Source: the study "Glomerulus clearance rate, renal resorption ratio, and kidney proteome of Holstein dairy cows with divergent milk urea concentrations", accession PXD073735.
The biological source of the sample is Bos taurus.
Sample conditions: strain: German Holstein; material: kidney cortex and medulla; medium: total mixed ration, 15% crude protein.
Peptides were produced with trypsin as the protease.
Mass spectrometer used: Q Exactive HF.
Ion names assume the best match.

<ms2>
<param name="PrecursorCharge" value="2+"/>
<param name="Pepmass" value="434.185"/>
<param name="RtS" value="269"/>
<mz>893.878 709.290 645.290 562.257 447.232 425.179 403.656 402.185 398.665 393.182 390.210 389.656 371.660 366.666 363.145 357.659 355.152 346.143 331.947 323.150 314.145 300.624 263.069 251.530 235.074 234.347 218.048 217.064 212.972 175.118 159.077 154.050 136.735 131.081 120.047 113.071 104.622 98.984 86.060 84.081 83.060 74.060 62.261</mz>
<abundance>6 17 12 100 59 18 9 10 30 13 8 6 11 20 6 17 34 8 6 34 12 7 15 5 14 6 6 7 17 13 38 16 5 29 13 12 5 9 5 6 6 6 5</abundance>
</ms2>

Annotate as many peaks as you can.
y5 at 562.26; y4 at 447.23; b2 at 159.08; y6-CH4SO^2+ at 323.15; y6^2+ at 355.15; y7^2+ at 398.67; a2 at 131.08; y7-CH4SO^2+ at 366.67; parent-H2O^2+ at 425.18; y6 at 709.29; int(M(+15.99)D) at 263.07; int(SM(+15.99)) at 235.07; y1 at 175.12; y6-CH4SO at 645.29; parent-CH4SO^2+ at 402.19; y6-H2O^2+ at 346.14; y3 at 390.21; int(SM(+15.99)-H2O) at 217.06; y7-H2O^2+ at 389.66

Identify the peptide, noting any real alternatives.
ASM(+15.99)DGSQR
Estimated probability: 0.99
Could also be: none found

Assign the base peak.
The ion observed at m/z 562.257 is y5. It represents the last 5 residues (DGSQR), charge 1+.

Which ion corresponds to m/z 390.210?
The ion at m/z 390.210 is y3, corresponding to the last 3 residues (SQR), charge 1+.

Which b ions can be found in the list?
b2.